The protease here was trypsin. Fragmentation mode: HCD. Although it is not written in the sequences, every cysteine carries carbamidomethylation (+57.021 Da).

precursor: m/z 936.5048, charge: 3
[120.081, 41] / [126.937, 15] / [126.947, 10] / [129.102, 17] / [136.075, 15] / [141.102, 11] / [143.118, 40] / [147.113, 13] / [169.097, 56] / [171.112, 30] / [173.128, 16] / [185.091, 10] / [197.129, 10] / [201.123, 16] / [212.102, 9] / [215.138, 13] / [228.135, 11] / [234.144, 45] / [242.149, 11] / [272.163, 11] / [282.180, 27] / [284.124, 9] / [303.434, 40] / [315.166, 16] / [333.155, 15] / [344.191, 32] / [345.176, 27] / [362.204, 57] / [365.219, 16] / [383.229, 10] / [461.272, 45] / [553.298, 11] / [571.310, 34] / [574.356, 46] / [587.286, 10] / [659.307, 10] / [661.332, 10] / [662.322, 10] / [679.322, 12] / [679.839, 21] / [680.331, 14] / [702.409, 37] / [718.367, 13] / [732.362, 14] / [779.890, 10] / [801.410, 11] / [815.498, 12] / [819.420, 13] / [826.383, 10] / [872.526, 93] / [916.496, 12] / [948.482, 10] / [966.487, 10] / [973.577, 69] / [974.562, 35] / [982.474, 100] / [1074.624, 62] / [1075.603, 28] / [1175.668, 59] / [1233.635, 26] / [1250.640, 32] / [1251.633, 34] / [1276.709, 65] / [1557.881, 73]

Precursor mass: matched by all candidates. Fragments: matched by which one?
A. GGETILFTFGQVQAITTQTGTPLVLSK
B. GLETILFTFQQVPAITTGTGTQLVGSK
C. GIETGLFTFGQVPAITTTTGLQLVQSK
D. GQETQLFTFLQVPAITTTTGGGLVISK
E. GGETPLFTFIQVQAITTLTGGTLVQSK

Pick C, GIETGLFTFGQVPAITTTTGLQLVQSK. How many b and y ions does each candidate match? 9 for A, 3 for B, 19 for C, 2 for D and 5 for E.

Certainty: 90%
Peak assignments: 120.081 [Imm-F] | 129.102 [y1-H2O] | 141.102 [PA-CO internal] | 143.118 [a2] | 147.113 [y1] | 169.097 [PA internal] | 171.112 [b2] | 197.129 [VP internal] | 215.138 [IT internal] | 228.135 [QV internal] | 234.144 [y2] | 242.149 [LQ internal] | 272.163 [a3] | 282.180 [PAI internal] | 315.166 [VQS internal] | 333.155 [FGQ internal] | 344.191 [y3-H2O] | 345.176 [y3-NH3] | 362.204 [y3] | 383.229 [PAIT internal] | 461.272 [y4] | 553.298 [b6-H2O] | 571.310 [b6] | 574.356 [y5] | 702.409 [y6] | 718.367 [b7] | 801.410 [b8-H2O] | 815.498 [y7] | 819.420 [b8] | 872.526 [y8] | 948.482 [b9-H2O] | 966.487 [b9] | 973.577 [y9] | 1074.624 [y10] | 1175.668 [y11] | 1250.640 [b12] | 1251.633 [b12 M+1] | 1276.709 [y12] | 1557.881 [y15]